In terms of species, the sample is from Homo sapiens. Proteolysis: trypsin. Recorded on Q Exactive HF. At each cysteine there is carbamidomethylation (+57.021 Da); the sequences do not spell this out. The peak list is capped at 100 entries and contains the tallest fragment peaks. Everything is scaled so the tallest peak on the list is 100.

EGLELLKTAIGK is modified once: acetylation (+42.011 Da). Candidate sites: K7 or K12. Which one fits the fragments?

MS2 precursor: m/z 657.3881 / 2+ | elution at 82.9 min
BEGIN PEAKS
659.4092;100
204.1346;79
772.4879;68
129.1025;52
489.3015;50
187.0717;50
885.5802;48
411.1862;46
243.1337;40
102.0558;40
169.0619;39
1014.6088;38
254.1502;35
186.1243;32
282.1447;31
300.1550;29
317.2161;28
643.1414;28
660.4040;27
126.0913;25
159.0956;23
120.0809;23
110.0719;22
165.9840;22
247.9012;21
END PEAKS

The modification is assigned to K7: EGLELLK(ac)TAIGK. y2 at 204.1346, y3 at 317.2161 and y5 at 489.3015 will fit K7 but will not fit K12.

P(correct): 99%
What each peak is: 102.0558 = a1, 126.0913 = immonium K(ac)-NH3, 129.1025 = y1-H2O, 169.0619 = b2-H2O, 186.1243 = y2-H2O, 187.0717 = b2, 204.1346 = y2, 243.1337 = int. LE, 282.1447 = b3-H2O, 300.1550 = b3, 317.2161 = y3, 411.1862 = b4-H2O, 489.3015 = y5, 659.4092 = y6, 772.4879 = y7, 885.5802 = y8, 1014.6088 = y9